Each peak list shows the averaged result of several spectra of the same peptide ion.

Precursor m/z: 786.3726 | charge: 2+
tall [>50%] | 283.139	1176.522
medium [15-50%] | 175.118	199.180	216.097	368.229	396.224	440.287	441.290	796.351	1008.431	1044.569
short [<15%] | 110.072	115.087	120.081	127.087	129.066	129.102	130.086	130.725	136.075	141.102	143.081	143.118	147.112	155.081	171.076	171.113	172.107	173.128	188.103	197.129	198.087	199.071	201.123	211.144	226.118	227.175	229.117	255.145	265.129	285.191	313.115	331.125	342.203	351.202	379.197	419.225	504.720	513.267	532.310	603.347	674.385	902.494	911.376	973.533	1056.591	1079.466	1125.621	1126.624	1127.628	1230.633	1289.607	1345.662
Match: GPQLPAPN[+0.9840]MLMMDR
Probability: 99%
Elemental formula: C66H110N18O20S3; Source protein: 3-hydroxydecanoyl-[acyl-carrier-protein] dehydratase (fabA, P0A6Q3); Species: Escherichia coli
Interpreted peaks:
ion	m/z
a2	127.087
b2	155.081
y1	175.118
int. LP	211.144
int. PQ	226.118
a3	255.145
b3-18	265.129
b3	283.139
a4	368.229
b4-17	379.197
b4	396.224
y8^2	504.720
y6	796.351
y7	911.376
y8	1008.431
y9	1079.466
y10	1176.522
y11	1289.607

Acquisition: This one is from Escherichia coli. Fragmentation | HCD.